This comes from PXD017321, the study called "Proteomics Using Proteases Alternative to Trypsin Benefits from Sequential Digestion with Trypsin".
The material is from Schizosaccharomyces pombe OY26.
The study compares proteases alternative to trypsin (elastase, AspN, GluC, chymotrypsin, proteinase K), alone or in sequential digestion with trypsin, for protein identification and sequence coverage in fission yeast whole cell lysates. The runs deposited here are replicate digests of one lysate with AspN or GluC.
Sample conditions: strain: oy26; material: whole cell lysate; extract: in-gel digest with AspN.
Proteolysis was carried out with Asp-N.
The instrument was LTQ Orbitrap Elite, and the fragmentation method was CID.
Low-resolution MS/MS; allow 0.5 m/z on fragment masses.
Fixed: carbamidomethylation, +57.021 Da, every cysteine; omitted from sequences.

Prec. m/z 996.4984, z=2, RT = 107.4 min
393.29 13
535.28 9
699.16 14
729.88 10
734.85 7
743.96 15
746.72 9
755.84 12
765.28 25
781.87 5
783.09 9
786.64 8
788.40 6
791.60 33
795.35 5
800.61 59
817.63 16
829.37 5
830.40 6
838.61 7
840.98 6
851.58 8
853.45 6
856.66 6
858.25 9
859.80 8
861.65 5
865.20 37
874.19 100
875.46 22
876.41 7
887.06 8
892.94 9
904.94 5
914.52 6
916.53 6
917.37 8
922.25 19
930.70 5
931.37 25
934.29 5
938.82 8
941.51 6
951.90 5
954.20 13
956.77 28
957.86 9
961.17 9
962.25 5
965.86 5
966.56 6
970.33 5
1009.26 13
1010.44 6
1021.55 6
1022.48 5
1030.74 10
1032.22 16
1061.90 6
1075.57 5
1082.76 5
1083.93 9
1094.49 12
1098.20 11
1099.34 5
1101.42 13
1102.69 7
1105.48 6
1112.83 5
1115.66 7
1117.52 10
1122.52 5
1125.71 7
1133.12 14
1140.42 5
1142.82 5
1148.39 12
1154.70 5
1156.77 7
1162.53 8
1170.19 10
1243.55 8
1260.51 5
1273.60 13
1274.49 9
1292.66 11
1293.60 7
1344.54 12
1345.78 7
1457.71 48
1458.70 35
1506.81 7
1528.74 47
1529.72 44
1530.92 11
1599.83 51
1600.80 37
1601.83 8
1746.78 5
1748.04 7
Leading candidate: DQIETLCQERALAAFNL [almost certain]
Modified residues: only the fixed ones
Formula: C85H138N24O29S
Calculated monoisotopic mass: 1990.9782 Da
Precursor mass error: +2.0 ppm
Intensity explained: 45%
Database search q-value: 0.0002
Protein match: Probable serine hydroxymethyltransferase, cytosolic (SPAC24C9.12c, O13972)
Position in protein: 76-92
Explained peaks:
- 393.29: y3
- 535.28: y5
- 791.60: b14-H2O^2
- 800.61: b14^2
- 874.19: b15^2
- 875.46: y8
- 876.41: y8 iso1
- 1115.66: y10-NH3
- 1117.52: b9
- 1273.60: b10
- 1274.49: b10 iso1
- 1292.66: y11
- 1293.60: y11 iso1
- 1344.54: b11
- 1457.71: b12
- 1458.70: b12 iso1
- 1506.81: y13
- 1528.74: b13
- 1529.72: b13 iso1
- 1599.83: b14
- 1600.80: b14 iso1
- 1746.78: b15